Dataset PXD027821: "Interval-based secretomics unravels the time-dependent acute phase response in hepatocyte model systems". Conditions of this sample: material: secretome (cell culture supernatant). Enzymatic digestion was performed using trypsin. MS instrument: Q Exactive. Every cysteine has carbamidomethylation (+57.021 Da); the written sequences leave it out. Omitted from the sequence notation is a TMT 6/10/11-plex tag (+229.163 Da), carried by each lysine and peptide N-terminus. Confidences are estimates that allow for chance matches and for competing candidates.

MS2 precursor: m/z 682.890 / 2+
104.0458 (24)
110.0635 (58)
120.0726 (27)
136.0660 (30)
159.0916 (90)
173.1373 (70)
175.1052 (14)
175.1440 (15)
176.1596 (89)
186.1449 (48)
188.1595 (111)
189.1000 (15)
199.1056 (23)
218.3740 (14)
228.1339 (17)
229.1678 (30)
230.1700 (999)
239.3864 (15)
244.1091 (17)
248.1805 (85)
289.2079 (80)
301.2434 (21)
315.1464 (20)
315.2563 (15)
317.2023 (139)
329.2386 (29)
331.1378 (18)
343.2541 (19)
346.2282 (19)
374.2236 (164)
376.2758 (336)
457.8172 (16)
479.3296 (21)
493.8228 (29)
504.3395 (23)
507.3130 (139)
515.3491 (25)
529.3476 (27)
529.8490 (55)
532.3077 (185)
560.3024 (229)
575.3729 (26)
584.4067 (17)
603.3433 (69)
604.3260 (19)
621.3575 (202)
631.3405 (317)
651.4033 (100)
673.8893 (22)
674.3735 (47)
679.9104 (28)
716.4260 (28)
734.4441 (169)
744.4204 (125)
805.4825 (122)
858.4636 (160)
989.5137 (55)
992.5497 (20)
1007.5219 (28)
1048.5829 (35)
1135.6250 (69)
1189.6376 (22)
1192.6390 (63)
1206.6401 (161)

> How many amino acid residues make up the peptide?
8 residues long.

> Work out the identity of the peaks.
y1 +K 376.2758 | y2 +M 507.3130 | y3 +N 621.3575 | y4 +L 734.4441 | y5 +A 805.4825 | y7 +GW 1048.5829 | b1 +S 317.2023 | b2 +G 374.2236 | b3 +W 560.3024 | b4 +A 631.3405 | b5 +L 744.4204 | b6 +N 858.4636 | b7 +M 989.5137 | y3-NH3 604.3260 | a1 289.2079 | a2 346.2282 | a3 532.3077 | a4 603.3433 | a5 716.4260 | parent-H2O^2+ 673.8893 | parent-NH3^2+ 674.3735 | internal LN 228.1339 | internal GW 244.1091 | internal GWA 315.1464 | immonium W 159.0916 | intact tag 230.1700

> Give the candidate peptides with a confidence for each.
SGWALNMK
ID confidence: very strong, 99%
Alternative assignments: none in contention

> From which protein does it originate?
Tyrosine-protein kinase CSK (CSK, P41240), residues 186 to 193.

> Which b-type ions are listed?
b1, b2, b3, b4, b5, b6 and b7.

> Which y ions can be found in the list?
y1, y2, y3, y4, y5 and y7.

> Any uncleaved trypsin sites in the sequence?
No, none.